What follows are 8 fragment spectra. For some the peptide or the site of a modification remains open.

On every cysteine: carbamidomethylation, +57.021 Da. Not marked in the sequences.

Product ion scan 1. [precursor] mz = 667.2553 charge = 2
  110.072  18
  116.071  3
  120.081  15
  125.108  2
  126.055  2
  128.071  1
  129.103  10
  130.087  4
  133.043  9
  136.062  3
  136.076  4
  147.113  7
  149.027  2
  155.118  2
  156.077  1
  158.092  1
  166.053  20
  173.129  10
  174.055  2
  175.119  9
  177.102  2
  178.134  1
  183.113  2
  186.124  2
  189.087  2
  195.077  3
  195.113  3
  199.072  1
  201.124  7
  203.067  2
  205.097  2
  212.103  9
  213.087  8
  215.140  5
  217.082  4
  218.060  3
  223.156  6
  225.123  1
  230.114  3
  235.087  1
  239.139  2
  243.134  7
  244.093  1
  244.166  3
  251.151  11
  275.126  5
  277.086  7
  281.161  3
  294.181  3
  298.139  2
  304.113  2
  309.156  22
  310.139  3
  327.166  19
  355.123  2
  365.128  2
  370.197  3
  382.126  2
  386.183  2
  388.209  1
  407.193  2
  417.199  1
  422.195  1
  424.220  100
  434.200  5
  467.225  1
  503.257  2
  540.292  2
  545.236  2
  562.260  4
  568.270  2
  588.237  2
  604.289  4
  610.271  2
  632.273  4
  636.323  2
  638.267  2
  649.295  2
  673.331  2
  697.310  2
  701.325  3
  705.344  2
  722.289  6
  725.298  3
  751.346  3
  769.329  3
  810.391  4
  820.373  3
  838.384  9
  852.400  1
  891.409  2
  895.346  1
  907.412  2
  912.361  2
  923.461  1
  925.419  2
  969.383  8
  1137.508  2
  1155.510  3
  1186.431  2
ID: FGCGW[Trp->Kynurenin]CQGSDR
Reliability: toss-up
Neutral mass: 1332.496 Da
Labelled peaks: imm. F at 120.08; imm. C(cam) at 133.04; y1-NH3 at 158.09; y1 at 175.12; a2 at 177.10; b2 at 205.10; b3 at 365.13; y4 at 434.20; y5-NH3 at 545.24; y5 at 562.26; y6 at 722.29; y7 at 912.36; y8 at 969.38; y10 at 1186.43

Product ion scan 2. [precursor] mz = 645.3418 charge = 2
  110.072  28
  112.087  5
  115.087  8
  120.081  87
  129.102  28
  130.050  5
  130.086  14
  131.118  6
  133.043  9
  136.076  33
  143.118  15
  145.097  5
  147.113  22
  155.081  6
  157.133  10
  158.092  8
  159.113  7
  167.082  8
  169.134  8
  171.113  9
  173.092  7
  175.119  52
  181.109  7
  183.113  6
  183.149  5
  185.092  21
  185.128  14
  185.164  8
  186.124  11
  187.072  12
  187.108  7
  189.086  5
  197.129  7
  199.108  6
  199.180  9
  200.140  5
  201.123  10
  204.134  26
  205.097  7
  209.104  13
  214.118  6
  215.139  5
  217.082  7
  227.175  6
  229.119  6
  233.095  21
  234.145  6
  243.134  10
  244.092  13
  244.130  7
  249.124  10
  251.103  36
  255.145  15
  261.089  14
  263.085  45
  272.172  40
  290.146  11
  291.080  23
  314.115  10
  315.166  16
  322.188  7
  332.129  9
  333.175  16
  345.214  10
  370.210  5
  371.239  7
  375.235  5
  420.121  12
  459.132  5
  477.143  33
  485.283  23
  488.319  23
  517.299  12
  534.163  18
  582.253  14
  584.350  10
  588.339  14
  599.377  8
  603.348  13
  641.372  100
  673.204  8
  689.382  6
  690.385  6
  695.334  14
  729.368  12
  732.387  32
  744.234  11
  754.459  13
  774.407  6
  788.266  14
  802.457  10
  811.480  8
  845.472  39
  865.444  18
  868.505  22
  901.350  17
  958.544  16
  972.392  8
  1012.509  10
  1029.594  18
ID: EMALLEDISLR
Reliability: near certain
Error: -0.5 ppm
Neutral mass: 1288.669 Da
Labelled peaks: imm. R-NH3 at 112.09; y1-NH3 at 158.09; y1 at 175.12; a2 at 233.10; b2 at 261.09; b3-H2O at 314.12; b3 at 332.13; y3 at 375.24; y4 at 488.32; y5 at 603.35; y6 at 732.39; y7 at 845.47; y9 at 1029.59

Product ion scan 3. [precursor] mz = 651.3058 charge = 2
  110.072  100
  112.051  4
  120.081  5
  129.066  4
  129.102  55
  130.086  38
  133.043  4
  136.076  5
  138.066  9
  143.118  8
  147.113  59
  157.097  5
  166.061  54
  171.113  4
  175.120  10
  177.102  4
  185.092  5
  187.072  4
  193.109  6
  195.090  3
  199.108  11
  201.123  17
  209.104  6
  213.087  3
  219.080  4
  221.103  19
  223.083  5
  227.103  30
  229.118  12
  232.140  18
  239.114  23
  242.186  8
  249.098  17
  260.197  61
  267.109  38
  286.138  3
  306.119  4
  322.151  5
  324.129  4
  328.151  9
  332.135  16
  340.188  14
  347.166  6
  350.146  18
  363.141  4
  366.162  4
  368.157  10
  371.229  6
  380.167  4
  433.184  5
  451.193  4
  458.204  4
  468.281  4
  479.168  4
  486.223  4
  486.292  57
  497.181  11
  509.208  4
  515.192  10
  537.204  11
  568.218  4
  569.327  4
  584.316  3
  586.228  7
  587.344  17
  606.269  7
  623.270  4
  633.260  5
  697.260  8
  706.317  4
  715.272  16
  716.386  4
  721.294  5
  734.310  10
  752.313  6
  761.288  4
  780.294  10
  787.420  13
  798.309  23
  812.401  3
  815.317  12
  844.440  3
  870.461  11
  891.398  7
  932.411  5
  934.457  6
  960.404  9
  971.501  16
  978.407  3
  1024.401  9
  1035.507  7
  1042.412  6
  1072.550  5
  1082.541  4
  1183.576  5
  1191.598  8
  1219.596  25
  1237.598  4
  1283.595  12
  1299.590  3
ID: [Formyl]-HTTM[Oxidation]AETPELK
Reliability: very likely
Error: +0.1 ppm
Neutral mass: 1300.597 Da
Labelled peaks: imm. H at 110.07; y1-H2O at 129.10; y1-NH3 at 130.09; a1 at 138.07; y1 at 147.11; b1 at 166.06; int TP-CO at 171.11; int TP at 199.11; int M[Oxidation]A at 219.08; int PE at 227.10; a2 at 239.11; y2-H2O at 242.19; b2-H2O at 249.10; y2 at 260.20; b2 at 267.11; int ETP at 328.15; int PEL at 340.19; b3-H2O at 350.15; b3 at 368.16; y3-H2O at 371.23; b4-CH4SO at 451.19; y4-H2O at 468.28; y4 at 486.29; b4-H2O at 497.18; b4 at 515.19; b5-H2O at 568.22; y5-H2O at 569.33; b5 at 586.23; y5 at 587.34; b6-H2O at 697.26; b6 at 715.27; y6 at 716.39; y7 at 787.42; b7-H2O at 798.31; y8-CH4SO at 870.46; y8 at 934.46; y9-CH4SO at 971.50; b9-H2O at 1024.40; y9 at 1035.51; b9 at 1042.41; y10-CH4SO at 1072.55

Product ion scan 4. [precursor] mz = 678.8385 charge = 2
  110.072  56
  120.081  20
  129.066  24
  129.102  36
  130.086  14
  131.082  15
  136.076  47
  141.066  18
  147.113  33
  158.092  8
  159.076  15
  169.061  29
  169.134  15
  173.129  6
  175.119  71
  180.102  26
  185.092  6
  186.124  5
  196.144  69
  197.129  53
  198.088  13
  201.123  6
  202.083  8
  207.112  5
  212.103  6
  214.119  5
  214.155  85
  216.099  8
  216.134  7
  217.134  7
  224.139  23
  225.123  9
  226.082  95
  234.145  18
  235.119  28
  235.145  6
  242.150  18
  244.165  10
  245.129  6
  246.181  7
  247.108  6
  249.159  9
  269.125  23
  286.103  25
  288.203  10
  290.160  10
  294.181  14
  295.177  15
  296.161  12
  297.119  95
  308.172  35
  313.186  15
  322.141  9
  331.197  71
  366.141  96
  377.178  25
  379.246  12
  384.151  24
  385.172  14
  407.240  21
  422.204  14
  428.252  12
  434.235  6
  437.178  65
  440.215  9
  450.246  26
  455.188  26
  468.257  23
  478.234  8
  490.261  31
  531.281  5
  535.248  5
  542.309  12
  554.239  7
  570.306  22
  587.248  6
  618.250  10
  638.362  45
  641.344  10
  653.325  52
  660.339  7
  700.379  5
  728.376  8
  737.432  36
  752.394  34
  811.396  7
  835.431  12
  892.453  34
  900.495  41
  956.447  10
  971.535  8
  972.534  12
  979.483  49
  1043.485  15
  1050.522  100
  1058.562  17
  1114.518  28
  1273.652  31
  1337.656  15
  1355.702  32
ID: QIASGM[Oxidation]VYLSDR with an M+1 precursor
Reliability: near certain
Neutral mass: 1355.662 Da (M+1 peak)
Labelled peaks: imm. Y at 136.08; y1-NH3 at 158.09; y1 at 175.12; int ASG-H2O at 198.09; a2 at 214.16; int ASG at 216.10; b2-H2O at 224.14; b2-NH3 at 225.12; b2 at 242.15; b3-H2O at 295.18; b3-NH3 at 296.16; b3 at 313.19; y3 at 377.18; b5-NH3 at 440.22; y4 at 490.26; b6-NH3 at 587.25; y5 at 653.33; y6 at 752.39; y7-CH4SO at 835.43; y8-CH4SO at 892.45; y8 at 956.45; b9 at 979.48; y9 at 1043.49; y10-CH4SO at 1050.52; y10 at 1114.52

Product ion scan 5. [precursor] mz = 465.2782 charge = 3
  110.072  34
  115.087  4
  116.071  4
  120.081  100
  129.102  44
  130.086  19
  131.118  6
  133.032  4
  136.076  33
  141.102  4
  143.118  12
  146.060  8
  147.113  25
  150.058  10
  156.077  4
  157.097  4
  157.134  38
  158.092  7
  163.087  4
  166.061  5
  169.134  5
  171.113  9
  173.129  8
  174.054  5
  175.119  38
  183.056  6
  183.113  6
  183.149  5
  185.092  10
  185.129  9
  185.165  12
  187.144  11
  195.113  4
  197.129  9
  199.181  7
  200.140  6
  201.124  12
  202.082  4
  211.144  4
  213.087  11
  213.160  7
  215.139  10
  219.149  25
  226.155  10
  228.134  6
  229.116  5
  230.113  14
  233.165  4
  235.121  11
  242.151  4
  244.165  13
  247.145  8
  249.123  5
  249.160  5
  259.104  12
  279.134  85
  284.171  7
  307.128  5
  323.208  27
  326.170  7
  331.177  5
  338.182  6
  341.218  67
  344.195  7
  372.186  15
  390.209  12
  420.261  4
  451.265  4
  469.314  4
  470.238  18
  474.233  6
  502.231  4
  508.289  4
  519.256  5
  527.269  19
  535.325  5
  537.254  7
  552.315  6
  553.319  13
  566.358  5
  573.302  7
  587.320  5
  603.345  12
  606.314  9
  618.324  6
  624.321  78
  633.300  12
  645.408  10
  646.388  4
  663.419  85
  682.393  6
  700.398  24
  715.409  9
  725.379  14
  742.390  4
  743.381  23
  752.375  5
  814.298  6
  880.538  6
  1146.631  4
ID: VFGSNLIPPKPPK
Reliability: near certain
Error: -0.1 ppm
Neutral mass: 1392.813 Da
Labelled peaks: imm. F at 120.08; y1-H2O at 129.10; y1-NH3 at 130.09; y1 at 147.11; y3^2 at 171.11; a2 at 219.15; y2-H2O at 226.16; y2 at 244.17; b2 at 247.15; int GSN at 259.10; y3-H2O at 323.21; y3 at 341.22; int GSNL at 372.19; int PPKP at 420.26; y4 at 469.31; b6 at 618.32; y6-NH3 at 646.39; y6 at 663.42

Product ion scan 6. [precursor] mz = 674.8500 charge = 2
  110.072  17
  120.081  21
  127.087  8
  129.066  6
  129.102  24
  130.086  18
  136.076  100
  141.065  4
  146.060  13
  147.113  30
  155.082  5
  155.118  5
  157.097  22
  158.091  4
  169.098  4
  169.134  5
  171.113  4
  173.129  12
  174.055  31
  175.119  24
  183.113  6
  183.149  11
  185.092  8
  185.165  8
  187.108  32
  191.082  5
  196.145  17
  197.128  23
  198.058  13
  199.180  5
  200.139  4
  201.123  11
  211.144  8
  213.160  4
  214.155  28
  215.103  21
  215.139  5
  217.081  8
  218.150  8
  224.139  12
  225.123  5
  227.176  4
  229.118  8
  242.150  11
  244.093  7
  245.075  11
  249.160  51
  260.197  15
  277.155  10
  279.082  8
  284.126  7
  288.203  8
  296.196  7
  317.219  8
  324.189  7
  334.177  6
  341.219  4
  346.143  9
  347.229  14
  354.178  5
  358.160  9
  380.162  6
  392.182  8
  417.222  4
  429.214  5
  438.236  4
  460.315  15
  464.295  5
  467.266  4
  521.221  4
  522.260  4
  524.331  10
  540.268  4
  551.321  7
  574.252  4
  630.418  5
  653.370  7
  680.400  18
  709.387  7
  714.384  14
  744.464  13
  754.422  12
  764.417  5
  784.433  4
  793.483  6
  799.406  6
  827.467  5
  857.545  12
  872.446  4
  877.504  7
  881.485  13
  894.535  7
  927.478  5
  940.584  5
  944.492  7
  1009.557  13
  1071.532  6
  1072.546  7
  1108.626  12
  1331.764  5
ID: YLDEIYSFVAK with an M+1 precursor
Reliability: very likely
Neutral mass: 1347.685 Da (M+1 peak)
Labelled peaks: imm. F at 120.08; y1-H2O at 129.10; y1-NH3 at 130.09; imm. Y at 136.08; y1 at 147.11; y2-H2O at 200.14; y2-NH3 at 201.12; y2 at 218.15; a2 at 249.16; b2 at 277.16; y3 at 317.22; int SFV at 334.18; int LDE at 358.16; b3 at 392.18; b4 at 521.22; y5 at 551.32; y6 at 714.38; y7 at 827.47; y9 at 1071.53

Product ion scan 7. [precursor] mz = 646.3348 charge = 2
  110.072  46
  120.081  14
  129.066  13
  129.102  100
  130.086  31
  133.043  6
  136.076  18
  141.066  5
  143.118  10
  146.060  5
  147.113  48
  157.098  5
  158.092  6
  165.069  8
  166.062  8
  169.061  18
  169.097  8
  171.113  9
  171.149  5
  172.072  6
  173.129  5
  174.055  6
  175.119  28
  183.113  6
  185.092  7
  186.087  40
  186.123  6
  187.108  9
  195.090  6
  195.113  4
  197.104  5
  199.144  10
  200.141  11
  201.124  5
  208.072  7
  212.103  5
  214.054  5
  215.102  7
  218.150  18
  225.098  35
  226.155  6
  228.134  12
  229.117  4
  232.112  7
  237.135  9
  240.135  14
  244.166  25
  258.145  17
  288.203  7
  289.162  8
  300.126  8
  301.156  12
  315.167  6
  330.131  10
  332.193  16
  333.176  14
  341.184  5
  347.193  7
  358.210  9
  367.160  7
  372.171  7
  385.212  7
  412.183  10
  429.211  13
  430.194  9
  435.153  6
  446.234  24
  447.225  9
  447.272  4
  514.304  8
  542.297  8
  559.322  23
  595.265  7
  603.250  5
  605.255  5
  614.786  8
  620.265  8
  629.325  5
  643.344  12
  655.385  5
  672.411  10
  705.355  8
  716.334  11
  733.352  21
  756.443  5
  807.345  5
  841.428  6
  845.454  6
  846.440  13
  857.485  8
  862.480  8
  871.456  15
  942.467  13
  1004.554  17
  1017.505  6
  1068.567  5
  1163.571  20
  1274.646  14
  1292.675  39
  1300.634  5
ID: KGDEW[Trp->Kynurenin]IINGQK
Reliability: very likely
Error: -1.4 ppm
Neutral mass: 1290.655 Da
Labelled peaks: y1-H2O at 129.10; y1-NH3 at 130.09; y1 at 147.11; b2-NH3 at 169.10; b2 at 186.12; y2-NH3 at 258.15; b3 at 301.16; y3-NH3 at 315.17; y3 at 332.19; b4-H2O at 412.18; y4-NH3 at 429.21; b4 at 430.19; int DEW[Trp->Kynurenin] at 435.15; y4 at 446.23; y5-NH3 at 542.30; y5 at 559.32; b5-NH3 at 603.25; b5 at 620.27; y6-NH3 at 655.39; y6 at 672.41; a6 at 705.36; b6-NH3 at 716.33; b6 at 733.35; y7-NH3 at 845.45; b7 at 846.44; y7 at 862.48; b8-H2O at 942.47; b9 at 1017.51; y10 at 1163.57

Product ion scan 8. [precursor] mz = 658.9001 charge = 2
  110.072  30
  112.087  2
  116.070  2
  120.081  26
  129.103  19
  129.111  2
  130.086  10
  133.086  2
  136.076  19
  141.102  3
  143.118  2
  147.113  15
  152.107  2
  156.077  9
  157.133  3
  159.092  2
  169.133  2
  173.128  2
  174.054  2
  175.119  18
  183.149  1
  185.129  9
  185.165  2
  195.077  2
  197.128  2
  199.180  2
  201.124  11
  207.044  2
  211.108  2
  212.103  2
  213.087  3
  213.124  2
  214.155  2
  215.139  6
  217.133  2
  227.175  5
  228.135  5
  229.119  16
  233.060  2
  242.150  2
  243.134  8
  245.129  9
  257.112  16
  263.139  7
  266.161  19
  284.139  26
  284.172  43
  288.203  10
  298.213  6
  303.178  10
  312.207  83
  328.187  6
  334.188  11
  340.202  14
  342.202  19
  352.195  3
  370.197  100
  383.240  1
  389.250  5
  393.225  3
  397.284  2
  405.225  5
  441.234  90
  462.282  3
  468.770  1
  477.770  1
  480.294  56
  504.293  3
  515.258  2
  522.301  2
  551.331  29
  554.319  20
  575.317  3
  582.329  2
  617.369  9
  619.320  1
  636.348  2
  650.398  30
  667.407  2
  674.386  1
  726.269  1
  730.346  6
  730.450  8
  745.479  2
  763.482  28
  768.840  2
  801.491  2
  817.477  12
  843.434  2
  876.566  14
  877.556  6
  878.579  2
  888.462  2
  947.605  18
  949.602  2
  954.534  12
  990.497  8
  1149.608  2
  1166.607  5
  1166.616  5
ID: [Formyl]-DLLALLVAPVHK
Reliability: very likely
Error: -0.6 ppm
Neutral mass: 1315.786 Da
Labelled peaks: imm. H at 110.07; y1-H2O at 129.10; y1-NH3 at 130.09; y1 at 147.11; int LA-CO at 157.13; int PV-CO at 169.13; int LA at 185.13; int PV at 197.13; int LL-CO at 199.18; int LL at 227.18; a2 at 229.12; b2 at 257.11; y2-H2O at 266.16; y2 at 284.17; int LLA at 298.21; int PVH at 334.19; a3 at 342.20; b3 at 370.20; y3 at 383.24; int ALLV at 397.28; int APVH at 405.23; b4 at 441.23; y4-H2O at 462.28; y4 at 480.29; y5 at 551.33; b5 at 554.32; y6 at 650.40; b6 at 667.41; y7 at 763.48; y8 at 876.57; y9 at 947.61

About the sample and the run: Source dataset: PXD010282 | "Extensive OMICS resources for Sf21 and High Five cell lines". The study covers Spodoptera frugiperda and Trichoplusia ni. Enzymatic digestion was performed using trypsin. Fragments with a clear isotope pattern were recalculated as singly charged ions.